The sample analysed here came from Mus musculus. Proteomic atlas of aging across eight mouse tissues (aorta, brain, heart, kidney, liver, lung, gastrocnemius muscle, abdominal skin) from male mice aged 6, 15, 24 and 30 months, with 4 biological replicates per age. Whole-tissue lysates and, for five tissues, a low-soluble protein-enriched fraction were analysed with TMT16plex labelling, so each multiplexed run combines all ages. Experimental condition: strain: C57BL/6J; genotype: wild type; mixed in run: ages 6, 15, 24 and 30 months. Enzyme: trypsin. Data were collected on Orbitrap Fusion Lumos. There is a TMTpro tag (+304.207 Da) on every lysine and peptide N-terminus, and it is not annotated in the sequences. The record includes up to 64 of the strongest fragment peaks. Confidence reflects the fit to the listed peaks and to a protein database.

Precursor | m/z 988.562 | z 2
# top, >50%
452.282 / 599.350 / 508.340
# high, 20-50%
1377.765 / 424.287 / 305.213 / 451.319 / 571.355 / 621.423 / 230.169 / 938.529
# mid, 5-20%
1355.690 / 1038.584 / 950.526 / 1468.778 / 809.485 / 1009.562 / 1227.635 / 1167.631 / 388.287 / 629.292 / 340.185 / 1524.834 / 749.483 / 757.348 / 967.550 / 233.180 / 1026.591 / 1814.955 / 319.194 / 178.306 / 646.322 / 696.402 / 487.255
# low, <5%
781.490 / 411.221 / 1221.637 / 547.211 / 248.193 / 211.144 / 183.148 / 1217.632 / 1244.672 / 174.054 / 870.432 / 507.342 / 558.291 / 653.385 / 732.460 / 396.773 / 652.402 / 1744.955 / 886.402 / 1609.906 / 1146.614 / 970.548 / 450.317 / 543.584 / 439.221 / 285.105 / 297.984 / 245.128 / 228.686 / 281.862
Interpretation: FFPLEAW(+31.99)QIGK
How sure: 90%
Molecular formula: C83[13C]14H144N16[15N]4O23; Theoretical neutral mass: 1975.1064 Da; Share of listed intensity explained: 81%; Bonds covered: 10 of 10; Observed mass: 1975.109 Da; Order not shown by the fragments: none
Matched peaks: 183.148 = internal-PL-28; 211.144 = internal-PL; 245.128 = internal-FP; 305.213 = tag ion; 340.185 = internal-PLE; 411.221 = internal-PLEA; 424.287 = a1; 451.319 = y1; 452.282 = b1; 487.255 = internal-FPLE; 508.340 = y2; 547.211 = internal-EAW(+31.99)Q; 571.355 = a2; 599.350 = b2; 621.423 = y3; 629.292 = internal-PLEAW(+31.99); 696.402 = b3; 732.460 = y4-17; 749.483 = y4; 757.348 = internal-PLEAW(+31.99)Q; 781.490 = a4; 809.485 = b4; 938.529 = b5; 950.526 = y5-17; 967.550 = y5; 1009.562 = b6; 1038.584 = y6; 1167.631 = y7; 1227.635 = b7; 1355.690 = b8; 1377.765 = y9; 1468.778 = b9; 1524.834 = y10